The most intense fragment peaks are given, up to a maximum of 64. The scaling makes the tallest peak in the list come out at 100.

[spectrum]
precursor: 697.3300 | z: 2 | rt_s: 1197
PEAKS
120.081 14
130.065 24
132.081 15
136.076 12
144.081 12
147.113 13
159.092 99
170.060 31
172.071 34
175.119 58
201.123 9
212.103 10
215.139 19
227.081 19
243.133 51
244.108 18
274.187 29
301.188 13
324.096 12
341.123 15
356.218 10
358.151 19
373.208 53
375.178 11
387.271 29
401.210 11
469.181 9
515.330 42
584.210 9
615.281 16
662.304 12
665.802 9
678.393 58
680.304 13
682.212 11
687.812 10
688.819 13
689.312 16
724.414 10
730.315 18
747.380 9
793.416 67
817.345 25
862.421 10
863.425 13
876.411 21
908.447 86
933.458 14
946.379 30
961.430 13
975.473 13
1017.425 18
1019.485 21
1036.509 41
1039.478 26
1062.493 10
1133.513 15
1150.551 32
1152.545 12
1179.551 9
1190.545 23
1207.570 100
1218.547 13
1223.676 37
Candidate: WGNQDDYQLVR, almost certain
Molecular formula: C61H88N18O20 | Theoretical neutral mass: 1392.6422 Da | Share of listed intensity explained: 54% | Residues the ladder does not order: none
Ions assigned:
y10	1207.570
imm. W	159.092
y7	908.447
y6	793.416
y5	678.393
y1	175.119
y4	515.330
y8	1036.509
internal-GN	172.071
y9	1150.551
y2	274.187
y3	387.271
y10-NH3	1190.545
y8-NH3	1019.485
b3	358.151
b2	244.108
y9-NH3	1133.513
b3-NH3	341.123
p-NH3^2+	688.819
imm. Y	136.076
b5-NH3	584.210
b4-NH3	469.181

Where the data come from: The sample was taken from Homo sapiens. Recorded for this sample: run type: fraction series; strain: HEK293; material: cells; fraction: 06. The spectra were recorded with HCD fragmentation.